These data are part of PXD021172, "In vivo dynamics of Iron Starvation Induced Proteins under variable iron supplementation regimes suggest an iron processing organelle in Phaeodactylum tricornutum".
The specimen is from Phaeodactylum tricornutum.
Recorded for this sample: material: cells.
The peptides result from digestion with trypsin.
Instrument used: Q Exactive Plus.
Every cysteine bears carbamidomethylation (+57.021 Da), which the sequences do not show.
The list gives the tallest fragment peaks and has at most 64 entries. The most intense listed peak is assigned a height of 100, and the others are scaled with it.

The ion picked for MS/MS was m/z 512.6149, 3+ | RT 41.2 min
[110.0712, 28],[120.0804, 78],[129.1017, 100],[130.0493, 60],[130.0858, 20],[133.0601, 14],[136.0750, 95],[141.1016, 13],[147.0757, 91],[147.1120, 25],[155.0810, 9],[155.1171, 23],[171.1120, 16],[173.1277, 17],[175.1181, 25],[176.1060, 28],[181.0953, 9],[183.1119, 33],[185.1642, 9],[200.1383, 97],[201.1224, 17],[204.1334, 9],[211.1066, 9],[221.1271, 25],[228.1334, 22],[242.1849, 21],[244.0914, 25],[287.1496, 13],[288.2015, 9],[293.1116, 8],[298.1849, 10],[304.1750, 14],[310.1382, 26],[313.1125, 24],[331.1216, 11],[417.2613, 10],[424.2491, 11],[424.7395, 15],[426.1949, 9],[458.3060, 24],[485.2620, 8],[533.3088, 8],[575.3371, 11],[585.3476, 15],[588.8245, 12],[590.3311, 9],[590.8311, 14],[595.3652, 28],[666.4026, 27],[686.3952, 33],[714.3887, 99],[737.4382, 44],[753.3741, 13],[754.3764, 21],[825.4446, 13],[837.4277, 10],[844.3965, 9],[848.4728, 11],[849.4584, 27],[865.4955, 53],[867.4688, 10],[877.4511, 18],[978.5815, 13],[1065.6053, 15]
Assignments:
200.1383  a2
865.4955  y8
737.4382  y7
595.3652  y5
110.0712  imm. H
666.4026  y6
175.1181  y1
313.1125  DQS-H2O internal
458.3060  y4
228.1334  b2
1065.6053  y10
424.7395  y8-NH3(2+)
978.5815  y9
588.8245  y11-NH3(2+)
848.4728  y8-NH3
331.1216  DQS internal
298.1849  y5(2+)
211.1066  b2-NH3
288.2015  y2
533.3088  y10(2+)
Proposed peptide: NLDQSIQAAHAVLR
Est. probability: 0.99
Competing matches: nothing close
Modifications: none
Precursor error: +0.8 ppm
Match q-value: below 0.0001
Source protein: GOLD domain-containing protein (PTTT1_LOCUS13670, A0A8J9X334)
Protein positions: 229-242
Likely also present: FRLPAEYQ (2+, m/z 512.27): y1 147.0757, b2 304.1750, y2 310.1382, b3 417.2613, b5 585.3476, b6 714.3887, b7 877.4511